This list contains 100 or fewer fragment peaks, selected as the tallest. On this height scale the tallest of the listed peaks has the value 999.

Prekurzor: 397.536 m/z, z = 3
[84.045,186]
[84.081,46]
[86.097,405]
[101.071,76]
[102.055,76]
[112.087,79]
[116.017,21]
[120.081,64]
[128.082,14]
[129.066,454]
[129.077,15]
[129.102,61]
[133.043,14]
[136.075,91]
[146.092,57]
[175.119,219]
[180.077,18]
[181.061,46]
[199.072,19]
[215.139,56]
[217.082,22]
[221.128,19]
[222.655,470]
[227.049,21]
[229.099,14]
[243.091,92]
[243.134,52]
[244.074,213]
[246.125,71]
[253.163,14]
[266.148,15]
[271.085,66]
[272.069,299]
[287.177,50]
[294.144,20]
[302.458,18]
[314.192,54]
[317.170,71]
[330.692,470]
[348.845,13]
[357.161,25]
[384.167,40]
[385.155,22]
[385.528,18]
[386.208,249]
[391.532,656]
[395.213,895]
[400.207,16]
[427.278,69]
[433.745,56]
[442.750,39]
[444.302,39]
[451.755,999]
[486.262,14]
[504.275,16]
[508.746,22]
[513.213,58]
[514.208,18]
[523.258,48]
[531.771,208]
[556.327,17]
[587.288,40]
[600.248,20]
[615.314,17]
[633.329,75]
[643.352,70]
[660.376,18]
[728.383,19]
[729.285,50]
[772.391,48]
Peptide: QC[Carbamidomethyl]IESEIRR
How sure: confident, 99%
Alternative assignments: nothing close
Cleavages seen: 7 of 8 | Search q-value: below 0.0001 | Residues the ladder does not order: I7-R8
Identified fragments:
m/z 175.119: y1 +R
m/z 444.302: y3 +IR
m/z 222.655: y3(2+)
m/z 287.177: y4(2+) +E
m/z 660.376: y5 +S
m/z 330.692: y5(2+)
m/z 395.213: y6(2+) +E
m/z 451.755: y7(2+) +I
m/z 531.771: y8(2+) +C[Carbamidomethyl]
m/z 508.746: b8(2+)
m/z 314.192: y2-17
m/z 427.278: y3-17
m/z 643.352: y5-17
m/z 772.391: y6-17
m/z 386.208: y6-18(2+)
m/z 442.750: y7-18(2+)
m/z 523.258: y8-17(2+)
m/z 271.085: b2-18
m/z 272.069: b2-17
m/z 384.167: b3-18
m/z 385.155: b3-17
m/z 513.213: b4-18
m/z 600.248: b5-18
m/z 729.285: b6-18
m/z 101.071: a1
m/z 391.532: prec-18(3+)
m/z 199.072: int ES-18
m/z 215.139: int IE-28
m/z 217.082: int ES
m/z 243.134: int IE
m/z 84.045: imm. E-18
m/z 86.097: imm. L/I
m/z 102.055: imm. E
m/z 112.087: imm. R-17
m/z 133.043: imm. C(cam)

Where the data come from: Source species: Nasonia vitripennis. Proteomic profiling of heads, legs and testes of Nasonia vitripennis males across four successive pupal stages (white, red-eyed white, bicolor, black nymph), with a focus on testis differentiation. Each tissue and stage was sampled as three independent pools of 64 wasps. Protease: trypsin. Note that the instrument was Q Exactive HF.